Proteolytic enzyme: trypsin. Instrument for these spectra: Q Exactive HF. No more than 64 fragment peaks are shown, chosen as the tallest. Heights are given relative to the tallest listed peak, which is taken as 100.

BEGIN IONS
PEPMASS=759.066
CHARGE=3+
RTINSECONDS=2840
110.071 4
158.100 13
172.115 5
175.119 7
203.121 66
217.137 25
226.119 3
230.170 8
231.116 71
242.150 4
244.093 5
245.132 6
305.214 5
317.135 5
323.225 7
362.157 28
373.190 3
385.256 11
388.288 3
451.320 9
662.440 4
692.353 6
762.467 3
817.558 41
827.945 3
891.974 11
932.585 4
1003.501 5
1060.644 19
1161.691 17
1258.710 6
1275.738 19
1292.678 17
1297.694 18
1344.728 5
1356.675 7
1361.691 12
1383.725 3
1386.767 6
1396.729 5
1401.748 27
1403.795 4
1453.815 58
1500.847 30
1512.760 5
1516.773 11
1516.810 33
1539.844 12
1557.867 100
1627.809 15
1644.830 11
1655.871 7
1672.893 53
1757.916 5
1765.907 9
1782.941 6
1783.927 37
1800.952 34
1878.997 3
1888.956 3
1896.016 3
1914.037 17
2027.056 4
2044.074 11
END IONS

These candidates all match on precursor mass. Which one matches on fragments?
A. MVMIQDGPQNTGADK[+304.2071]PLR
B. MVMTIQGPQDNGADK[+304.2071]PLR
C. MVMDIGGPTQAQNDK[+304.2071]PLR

A
Matched b and y ions stand at 15 for A, 8 for B and 7 for C.

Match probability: 0.99
What each peak is:
1557.867  y12
231.116  b2
203.121  a2
1672.893  y13
817.558  y4
1783.927  y14-NH3
1800.952  y14
1500.847  y11
362.157  b3
217.137  int(MI-CO)
1060.644  y7
1275.738  y9
1161.691  y8
1914.037  y15
1539.844  y12-H2O
385.256  y3
891.974  y14-H2O^2+
1655.871  y13-NH3
175.119  y1
1386.767  y10-NH3
1782.941  y14-H2O
245.132  int(MI)
1258.710  y9-NH3
244.093  int(QD)
305.214  tag ion
932.585  y5
242.150  int(IQ)
2027.056  y16-H2O
1403.795  y10
827.945  y13-H2O^2+
226.119  int(PQ)
373.190  int(MIQ)
1896.016  y15-H2O